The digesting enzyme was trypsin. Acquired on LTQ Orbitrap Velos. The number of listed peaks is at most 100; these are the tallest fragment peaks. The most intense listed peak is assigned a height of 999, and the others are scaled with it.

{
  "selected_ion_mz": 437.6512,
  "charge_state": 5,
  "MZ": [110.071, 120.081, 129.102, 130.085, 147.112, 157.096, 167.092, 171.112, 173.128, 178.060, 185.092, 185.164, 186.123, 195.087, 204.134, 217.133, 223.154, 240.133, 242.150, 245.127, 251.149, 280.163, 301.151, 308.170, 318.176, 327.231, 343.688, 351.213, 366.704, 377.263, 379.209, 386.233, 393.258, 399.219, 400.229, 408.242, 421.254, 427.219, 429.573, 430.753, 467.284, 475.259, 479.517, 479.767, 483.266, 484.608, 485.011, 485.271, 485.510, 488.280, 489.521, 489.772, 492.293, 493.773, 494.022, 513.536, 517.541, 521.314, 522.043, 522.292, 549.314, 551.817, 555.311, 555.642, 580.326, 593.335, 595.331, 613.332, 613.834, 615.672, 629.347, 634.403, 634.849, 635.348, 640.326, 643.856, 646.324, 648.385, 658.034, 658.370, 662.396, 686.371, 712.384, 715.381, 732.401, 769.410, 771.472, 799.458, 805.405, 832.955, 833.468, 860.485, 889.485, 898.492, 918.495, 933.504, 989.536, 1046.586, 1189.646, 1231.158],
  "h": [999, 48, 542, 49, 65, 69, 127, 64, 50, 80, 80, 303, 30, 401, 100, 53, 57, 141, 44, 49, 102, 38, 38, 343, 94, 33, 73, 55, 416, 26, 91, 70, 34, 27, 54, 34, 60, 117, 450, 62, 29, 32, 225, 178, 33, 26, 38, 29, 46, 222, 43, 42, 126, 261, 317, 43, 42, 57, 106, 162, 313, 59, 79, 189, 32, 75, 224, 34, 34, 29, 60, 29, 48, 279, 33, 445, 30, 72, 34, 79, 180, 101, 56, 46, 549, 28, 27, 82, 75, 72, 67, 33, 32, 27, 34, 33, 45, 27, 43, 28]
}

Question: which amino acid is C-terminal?
Lysine, symbol K.

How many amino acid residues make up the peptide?
The peptide has 21 residues.

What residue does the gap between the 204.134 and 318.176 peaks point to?
The spacing comes out at 114.042. That corresponds to asparagine (N), residue mass 114.043.

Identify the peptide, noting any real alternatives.
1) VIGHIGAIHPSLEKPFGLNGK [0.99]

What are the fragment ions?
147.112 y1, 204.134 y2, 318.176 y3, 488.280 y5, 635.348 y6, 732.401 y7, 366.704 y7++, 430.753 y8++, 989.536 y9, 551.817 y10++, 1189.646 y11, 595.331 y11++, 643.856 y12++, 429.573 y12+++, 712.384 y13++, 475.259 y13+++, 832.955 y16++, 555.642 y16+++, 593.335 y17+++, 658.034 y19+++, 648.385 b7, 129.102 y1-H2O, 130.085 y1-NH3, 186.123 y2-H2O, 301.151 y3-NH3, 715.381 y7-NH3, 634.849 y12-H2O++, 185.164 a2, 157.096 internal-PS-CO, 167.092 internal-GH-CO, 171.112 internal-IG, 185.092 internal-PS, 195.087 internal-GH, 217.133 internal-PF-CO, 223.154 internal-HI-CO, 242.150 internal-IGA, 245.127 internal-PF, 251.149 internal-HI, 308.170 internal-IGH, 379.209 internal-HIGA, 421.254 internal-IGHI, 427.219 internal-PSLE, 555.311 internal-PSLEK, 110.071 imm(H), 120.081 imm(F), 658.370 y19+++ M+1